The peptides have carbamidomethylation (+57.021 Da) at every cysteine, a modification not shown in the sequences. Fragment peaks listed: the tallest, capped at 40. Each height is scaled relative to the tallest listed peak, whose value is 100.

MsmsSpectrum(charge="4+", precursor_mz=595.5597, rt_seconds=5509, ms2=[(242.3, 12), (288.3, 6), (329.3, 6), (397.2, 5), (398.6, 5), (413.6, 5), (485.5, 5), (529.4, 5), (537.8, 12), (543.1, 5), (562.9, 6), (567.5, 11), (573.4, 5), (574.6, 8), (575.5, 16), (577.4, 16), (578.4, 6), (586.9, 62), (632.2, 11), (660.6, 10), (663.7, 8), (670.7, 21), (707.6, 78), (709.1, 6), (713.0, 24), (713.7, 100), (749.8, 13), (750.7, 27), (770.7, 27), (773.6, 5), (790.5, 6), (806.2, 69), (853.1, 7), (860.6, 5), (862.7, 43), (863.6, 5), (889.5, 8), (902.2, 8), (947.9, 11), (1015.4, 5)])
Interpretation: LQEDGLLADVSHVIVDEVHER[Label:13C(6)]
Confidence in the match: near certain
Elemental formula: C96[13C]6H165N29O36; Calculated mass: 2378.2173 Da; Precursor mass error: -3.2 ppm; Explained intensity: 53%; Bonds covered: 13 of 20; Stretches of unproven order: L1-Q2, H12-I14, E17-R21
Peak annotations: 242.3 b2 | 413.6 y10+++ | 529.4 y4-NH3 | 537.8 y14+++ | 543.1 b5 | 575.5 y15+++ | 632.2 y17+++ | 663.7 y11++ | 670.7 y18+++ | 707.6 y19-H2O+++ | 713.0 y12++ | 770.7 y13++ | 790.5 y6 | 806.2 y14++ | 853.1 b16++ | 862.7 y15++ | 889.5 y7 | 947.9 y17++

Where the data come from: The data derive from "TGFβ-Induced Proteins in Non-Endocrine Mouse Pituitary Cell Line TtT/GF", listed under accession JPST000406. This one is from Mus musculus. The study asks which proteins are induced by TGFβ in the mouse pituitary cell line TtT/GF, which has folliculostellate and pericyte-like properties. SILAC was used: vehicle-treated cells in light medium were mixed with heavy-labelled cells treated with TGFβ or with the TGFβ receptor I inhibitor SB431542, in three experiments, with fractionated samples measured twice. Sample details: strain: TtT/GF; material: cultured cells; silac mix: vehicle (light) and TGFβ (heavy); fraction: fraction 3. Digested with trypsin. What were the spectra measured on? LTQ Orbitrap. MS2 resolution: low (0.5 m/z tolerance).